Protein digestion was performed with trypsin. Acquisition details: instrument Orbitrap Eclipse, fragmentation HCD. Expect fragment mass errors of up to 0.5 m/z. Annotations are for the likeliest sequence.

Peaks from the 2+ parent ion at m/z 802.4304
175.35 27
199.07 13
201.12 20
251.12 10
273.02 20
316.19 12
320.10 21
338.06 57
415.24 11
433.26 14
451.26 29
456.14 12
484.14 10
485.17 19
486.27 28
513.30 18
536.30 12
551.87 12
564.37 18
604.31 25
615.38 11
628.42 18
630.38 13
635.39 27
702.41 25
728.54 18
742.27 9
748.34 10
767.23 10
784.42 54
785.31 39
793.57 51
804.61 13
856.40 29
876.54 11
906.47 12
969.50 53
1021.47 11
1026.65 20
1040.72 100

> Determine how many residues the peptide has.
14 residues.

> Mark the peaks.
ion	m/z
b2	201.12
b3-H2O	320.10
b3	338.06
b4-H2O	433.26
b4	451.26
y4	486.27
a5	536.30
b5	564.37
y5	615.38
b6	635.39
y12^2	702.41
y6	728.54
b7	748.34
prec-H2O^2	793.57
y7	856.40
b8	876.54
y8	969.50
y9	1040.72

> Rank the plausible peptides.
{"EAHLLALQIESHSR": "confident, 99%"}

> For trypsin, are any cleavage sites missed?
No missed sites.

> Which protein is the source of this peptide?
G2 and S phase-expressed protein 1 (Gtse1, Q8R080), residues 86 to 99.

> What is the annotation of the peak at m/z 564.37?
At m/z 564.37: b5, corresponding to the first 5 residues (EAHLL), charge 1+.

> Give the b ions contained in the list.
b2, b3, b4, b5, b6, b7 and b8.